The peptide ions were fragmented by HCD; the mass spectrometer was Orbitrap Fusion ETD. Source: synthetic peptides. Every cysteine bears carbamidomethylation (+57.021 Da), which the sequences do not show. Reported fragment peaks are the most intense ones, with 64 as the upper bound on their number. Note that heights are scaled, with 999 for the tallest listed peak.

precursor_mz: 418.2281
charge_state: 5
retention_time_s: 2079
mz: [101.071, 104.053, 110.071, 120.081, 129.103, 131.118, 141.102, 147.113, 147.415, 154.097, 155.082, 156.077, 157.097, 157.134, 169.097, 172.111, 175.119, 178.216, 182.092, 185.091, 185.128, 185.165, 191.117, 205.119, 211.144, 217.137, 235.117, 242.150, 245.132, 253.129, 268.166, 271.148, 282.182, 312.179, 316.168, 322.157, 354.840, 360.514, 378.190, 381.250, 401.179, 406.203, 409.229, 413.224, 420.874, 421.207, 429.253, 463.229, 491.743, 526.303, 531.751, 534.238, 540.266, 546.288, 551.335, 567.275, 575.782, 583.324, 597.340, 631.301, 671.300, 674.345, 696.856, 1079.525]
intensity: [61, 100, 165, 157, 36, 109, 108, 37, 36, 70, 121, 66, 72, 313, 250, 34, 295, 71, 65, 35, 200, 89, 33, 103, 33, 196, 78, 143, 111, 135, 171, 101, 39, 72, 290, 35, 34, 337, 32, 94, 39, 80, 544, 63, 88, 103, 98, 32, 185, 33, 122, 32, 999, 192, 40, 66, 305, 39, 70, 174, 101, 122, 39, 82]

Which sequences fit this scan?
ALMLPAVLQAPGNHQHPHR (firm, 99%)

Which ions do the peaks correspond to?
- y1+, 175.119
- y2+, 312.179
- y3+, 409.229
- y3++, 205.119
- y4+, 546.288
- y5+, 674.345
- y6++, 406.203
- y7++, 463.229
- y8++, 491.743
- y9+, 1079.525
- y9++, 540.266
- y9+++, 360.514
- y10++, 575.782
- b2+, 185.128
- b3+, 316.168
- b4+, 429.253
- b5+, 526.303
- b6+, 597.340
- y9-NH3++, 531.751
- y10-NH3++, 567.275
- y11-NH3++, 631.301
- a2+, 157.134
- int PA-CO, 141.102
- int PG, 155.082
- int PA, 169.097
- int LP, 211.144
- int LM-CO, 217.137
- int HP, 235.117
- int LQ, 242.150
- int LM, 245.132
- int PAV, 268.166
- int LPA, 282.182
- int LPAV, 381.250
- int MLPA, 413.224
- int PGNHQ, 534.238
- int PGNHQH, 671.300
- immonium Q, 101.071
- immonium M, 104.053
- immonium H, 110.071

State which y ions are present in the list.
y1, y2, y3, y4, y5, y6, y7, y8, y9 and y10.

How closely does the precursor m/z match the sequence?
Expected m/z 418.2274; deviation +1.6 ppm.

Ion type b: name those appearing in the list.
b2, b3, b4, b5 and b6.